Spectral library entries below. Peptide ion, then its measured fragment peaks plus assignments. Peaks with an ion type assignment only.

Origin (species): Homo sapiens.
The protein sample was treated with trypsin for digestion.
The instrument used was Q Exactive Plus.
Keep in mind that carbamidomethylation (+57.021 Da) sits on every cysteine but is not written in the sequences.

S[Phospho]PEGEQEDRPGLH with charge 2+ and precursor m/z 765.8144
156.08	54	y1
167.08	8	b2-H3PO4
265.06	7	b2
269.16	4	y2
296.12	91	b3-H3PO4
353.14	8	b4-H3PO4
394.10	10	b3
423.23	19	y4
482.19	11	b5-H3PO4
569.27	18	y10 2+
579.34	26	y5
682.31	36	y12 2+
716.83	75	prec-H3PO4 2+
823.41	20	y7
951.46	31	y8
1137.53	100	y10
1277.57	18	b12-H3PO4
Confidence: firm

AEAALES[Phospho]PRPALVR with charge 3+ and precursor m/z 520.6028
173.09	27	a2
175.12	11	y1
201.09	23	b2
272.12	7	b3
404.76	38	y7 2+
439.27	7	y8-H3PO4 2+
503.79	20	y9-H3PO4 2+
555.36	9	y5
560.33	25	y10-H3PO4 2+
595.85	38	y11-H3PO4 2+
631.37	100	y12-H3PO4 2+
695.89	7	y13-H3PO4 2+
Confidence: firm

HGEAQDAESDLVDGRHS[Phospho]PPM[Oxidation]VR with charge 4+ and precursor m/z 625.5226
175.12	19	y1
324.13	15	b3
395.16	27	b4
517.77	33	y9-H3PO4 2+
523.22	34	b5
551.33	49	y5-CH4SO
566.76	22	y9 2+
575.28	33	y10-H3PO4 2+
615.33	75	y5
638.25	100	b6
673.80	20	y11 2+
709.29	56	b7
738.87	22	y13-H3PO4 2+
782.39	42	y14-H3PO4 2+
838.32	16	b8
846.91	18	y15-H3PO4 2+
1040.39	36	b10
Confidence: firm